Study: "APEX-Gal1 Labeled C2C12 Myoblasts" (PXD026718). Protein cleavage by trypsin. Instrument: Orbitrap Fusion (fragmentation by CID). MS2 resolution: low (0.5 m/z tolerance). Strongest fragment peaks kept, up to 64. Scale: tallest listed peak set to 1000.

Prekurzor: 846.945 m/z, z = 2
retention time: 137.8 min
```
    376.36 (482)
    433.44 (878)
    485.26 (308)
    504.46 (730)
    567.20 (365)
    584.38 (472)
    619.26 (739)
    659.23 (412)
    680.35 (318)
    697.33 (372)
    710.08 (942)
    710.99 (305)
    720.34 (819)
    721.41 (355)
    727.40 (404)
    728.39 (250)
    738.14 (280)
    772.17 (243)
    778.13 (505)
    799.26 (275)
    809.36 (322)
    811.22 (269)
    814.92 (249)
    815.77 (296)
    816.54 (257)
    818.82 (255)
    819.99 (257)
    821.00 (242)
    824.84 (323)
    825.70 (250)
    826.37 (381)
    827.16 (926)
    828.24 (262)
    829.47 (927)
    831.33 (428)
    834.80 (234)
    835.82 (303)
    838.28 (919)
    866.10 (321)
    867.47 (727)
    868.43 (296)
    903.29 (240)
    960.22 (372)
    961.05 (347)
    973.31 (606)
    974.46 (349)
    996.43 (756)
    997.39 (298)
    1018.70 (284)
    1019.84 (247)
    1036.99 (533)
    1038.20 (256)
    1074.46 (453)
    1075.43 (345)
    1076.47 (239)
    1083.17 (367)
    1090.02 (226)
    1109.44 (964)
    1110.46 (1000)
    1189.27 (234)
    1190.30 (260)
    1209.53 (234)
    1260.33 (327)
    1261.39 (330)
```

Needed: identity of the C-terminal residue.
It is lysine (K).

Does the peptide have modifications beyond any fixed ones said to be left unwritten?
Yes, the peptide has carbamidomethylation on C1 and a TMT 6/10/11-plex tag on K13.

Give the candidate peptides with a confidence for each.
C(cam)NPLVLEFTDAGK(tmt)
Estimated confidence: 99%

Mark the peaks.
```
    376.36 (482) y1
    433.44 (878) y2
    485.26 (308) b4
    504.46 (730) y3
    567.20 (365) b5-NH3
    584.38 (472) b5
    619.26 (739) y4
    659.23 (412) none
    680.35 (318) none
    697.33 (372) b6
    710.08 (942) y11^2
    710.99 (305) none
    720.34 (819) y5
    721.41 (355) y5 iso1
    727.40 (404) none
    728.39 (250) none
    738.14 (280) none
    772.17 (243) none
    778.13 (505) none
    799.26 (275) none
    809.36 (322) none
    811.22 (269) none
    814.92 (249) none
    815.77 (296) none
    816.54 (257) none
    818.82 (255) none
    819.99 (257) none
    821.00 (242) none
    824.84 (323) none
    825.70 (250) none
    826.37 (381) b7
    827.16 (926) none
    828.24 (262) none
    829.47 (927) none
    831.33 (428) none
    834.80 (234) none
    835.82 (303) none
    838.28 (919) p-H2O^2
    866.10 (321) none
    867.47 (727) y6
    868.43 (296) y6 iso1
    903.29 (240) none
    960.22 (372) none
    961.05 (347) none
    973.31 (606) b8
    974.46 (349) b8 iso1
    996.43 (756) y7
    997.39 (298) y7 iso1
    1018.70 (284) none
    1019.84 (247) none
    1036.99 (533) none
    1038.20 (256) none
    1074.46 (453) b9
    1075.43 (345) b9 iso1
    1076.47 (239) none
    1083.17 (367) none
    1090.02 (226) none
    1109.44 (964) y8
    1110.46 (1000) none
    1189.27 (234) b10
    1190.30 (260) none
    1209.53 (234) none
    1260.33 (327) none
    1261.39 (330) none
```

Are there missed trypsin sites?
No, none.